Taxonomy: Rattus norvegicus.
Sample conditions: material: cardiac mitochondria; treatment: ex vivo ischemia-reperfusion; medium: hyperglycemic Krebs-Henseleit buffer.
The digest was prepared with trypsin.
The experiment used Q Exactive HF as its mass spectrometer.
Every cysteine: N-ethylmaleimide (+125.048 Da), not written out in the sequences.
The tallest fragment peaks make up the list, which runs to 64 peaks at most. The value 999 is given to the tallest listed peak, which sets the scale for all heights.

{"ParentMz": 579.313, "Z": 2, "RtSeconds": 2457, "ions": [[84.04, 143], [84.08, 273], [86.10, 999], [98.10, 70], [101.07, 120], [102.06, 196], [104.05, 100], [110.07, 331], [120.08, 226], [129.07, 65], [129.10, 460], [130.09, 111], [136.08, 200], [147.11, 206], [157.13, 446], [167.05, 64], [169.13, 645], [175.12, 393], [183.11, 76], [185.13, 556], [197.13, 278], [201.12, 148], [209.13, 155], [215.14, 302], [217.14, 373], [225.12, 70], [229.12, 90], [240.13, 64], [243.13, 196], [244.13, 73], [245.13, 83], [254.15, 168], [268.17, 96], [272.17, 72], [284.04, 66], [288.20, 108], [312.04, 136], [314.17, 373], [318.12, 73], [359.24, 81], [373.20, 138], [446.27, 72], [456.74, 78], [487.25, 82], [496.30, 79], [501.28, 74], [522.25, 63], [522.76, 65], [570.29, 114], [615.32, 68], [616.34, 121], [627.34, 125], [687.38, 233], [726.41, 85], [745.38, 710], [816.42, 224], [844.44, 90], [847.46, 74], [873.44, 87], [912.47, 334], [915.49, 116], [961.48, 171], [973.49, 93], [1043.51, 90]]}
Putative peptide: ALEVPSDVTAR (prob. 0.85) or ELVEAQELAR (prob. 0.05)
More than one sequence is compatible with the scan.
Chemical formula: C49H84N14O18
Calculated monoisotopic mass: 1156.6088 Da
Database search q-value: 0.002
Source protein: Growth factor receptor-bound protein 14 (Grb14, O88900)
Residues: 119-129
Precursor neutral mass: 1156.611 Da
Identified fragments for the first candidate: 86.10 = Imm-L/I; 745.38 = y7; 185.13 = b2; 157.13 = a2; 175.12 = y1; 314.17 = b3; 912.47 = b9; 102.06 = Imm-E; 84.04 = Imm-E-H2O; 373.20 = y7^2; 973.49 = y9; 844.44 = y8; 487.25 = y9^2; 446.27 = y4